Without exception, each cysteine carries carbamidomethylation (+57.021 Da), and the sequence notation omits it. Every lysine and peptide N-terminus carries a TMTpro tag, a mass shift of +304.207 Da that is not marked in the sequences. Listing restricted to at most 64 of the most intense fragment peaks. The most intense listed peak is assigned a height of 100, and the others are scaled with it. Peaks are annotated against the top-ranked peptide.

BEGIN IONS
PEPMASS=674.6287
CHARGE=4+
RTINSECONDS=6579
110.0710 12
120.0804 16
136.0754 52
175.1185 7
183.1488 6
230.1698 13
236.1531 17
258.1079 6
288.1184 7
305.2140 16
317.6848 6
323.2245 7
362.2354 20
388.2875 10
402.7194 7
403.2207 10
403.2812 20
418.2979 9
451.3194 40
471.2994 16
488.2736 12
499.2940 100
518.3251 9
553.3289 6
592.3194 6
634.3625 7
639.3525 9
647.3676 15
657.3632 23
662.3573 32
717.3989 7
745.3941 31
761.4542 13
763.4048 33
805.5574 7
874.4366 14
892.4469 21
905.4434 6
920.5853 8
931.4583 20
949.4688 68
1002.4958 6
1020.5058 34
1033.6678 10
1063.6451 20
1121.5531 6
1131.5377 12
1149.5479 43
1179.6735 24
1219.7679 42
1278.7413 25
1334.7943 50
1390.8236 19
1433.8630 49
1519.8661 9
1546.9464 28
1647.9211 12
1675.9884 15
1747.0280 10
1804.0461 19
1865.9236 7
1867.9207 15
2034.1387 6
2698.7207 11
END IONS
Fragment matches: 451.3194 is y1; 805.5574 is y4; 403.2812 is y4++; 920.5853 is y5; 1033.6678 is y6; 1219.7679 is y8; 1334.7943 is y9; 1433.8630 is y10; 1546.9464 is y11; 1675.9884 is y12; 1747.0280 is y13; 1804.0461 is y14; 2034.1387 is y16; 362.2354 is b1; 499.2940 is b2; 662.3573 is b3; 763.4048 is b4; 892.4469 is b5; 949.4688 is b6; 1020.5058 is b7; 1149.5479 is b8; 745.3941 is b4-H2O; 874.4366 is b5-H2O; 931.4583 is b6-H2O; 1002.4958 is b7-H2O; 1131.5377 is b8-H2O; 471.2994 is a2; 634.3625 is a3; 1121.5531 is a8; 258.1079 is int(EGA); 288.1184 is int(TEG); 110.0710 is imm. H; 136.0754 is imm. Y; 305.2140 is intact tag
Plausible peptides:
  GHYTEGAELVDSVLDVVRK - almost certain
Modifications: only the fixed ones | Formula: C107[13C]14H197N27[15N]4O37 | Measured neutral mass: 2694.486 Da | Residues the ladder does not order: S12-V13, V16-R18

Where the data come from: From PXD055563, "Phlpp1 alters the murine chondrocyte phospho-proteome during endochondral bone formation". The sample was obtained from Mus musculus. Experimental condition: material: chondrocytes; extract: total protein (unenriched); fraction: 06. The enzyme used for digestion was trypsin. These spectra were measured on Orbitrap Fusion Lumos.